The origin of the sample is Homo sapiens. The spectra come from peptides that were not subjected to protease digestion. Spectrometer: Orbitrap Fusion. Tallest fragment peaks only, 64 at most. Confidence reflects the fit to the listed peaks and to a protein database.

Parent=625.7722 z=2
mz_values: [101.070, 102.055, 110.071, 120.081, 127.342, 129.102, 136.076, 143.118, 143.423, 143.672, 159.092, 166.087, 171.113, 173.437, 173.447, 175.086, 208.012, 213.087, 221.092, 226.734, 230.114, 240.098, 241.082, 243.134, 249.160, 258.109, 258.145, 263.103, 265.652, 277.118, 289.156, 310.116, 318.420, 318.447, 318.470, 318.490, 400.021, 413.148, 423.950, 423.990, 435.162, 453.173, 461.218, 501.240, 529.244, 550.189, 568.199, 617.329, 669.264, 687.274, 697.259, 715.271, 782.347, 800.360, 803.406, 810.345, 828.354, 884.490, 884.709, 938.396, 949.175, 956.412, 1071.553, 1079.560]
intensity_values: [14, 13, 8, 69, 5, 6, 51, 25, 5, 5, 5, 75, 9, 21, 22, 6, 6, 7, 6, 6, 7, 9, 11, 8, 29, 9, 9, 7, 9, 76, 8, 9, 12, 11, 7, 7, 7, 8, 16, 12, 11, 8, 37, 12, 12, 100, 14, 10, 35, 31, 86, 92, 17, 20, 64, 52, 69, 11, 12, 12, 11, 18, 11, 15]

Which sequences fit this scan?
EEGHDFIQEF, 99%

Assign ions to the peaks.
* 101.070 = imm(Q)
* 102.055 = a1
* 110.071 = imm(H)
* 120.081 = imm(F)
* 166.087 = y1
* 230.114 = int(QE-CO)
* 240.098 = int(QE-H2O)
* 241.082 = b2-H2O
* 258.109 = int(QE)
* 263.103 = int(DF)
* 277.118 = y2-H2O
* 310.116 = int(GHD)
* 435.162 = b4-H2O
* 453.173 = b4
* 550.189 = b5-H2O
* 568.199 = b5
* 687.274 = a6
* 697.259 = b6-H2O
* 715.271 = b6
* 800.360 = a7
* 810.345 = b7-H2O
* 828.354 = b7
* 938.396 = b8-H2O
* 956.412 = b8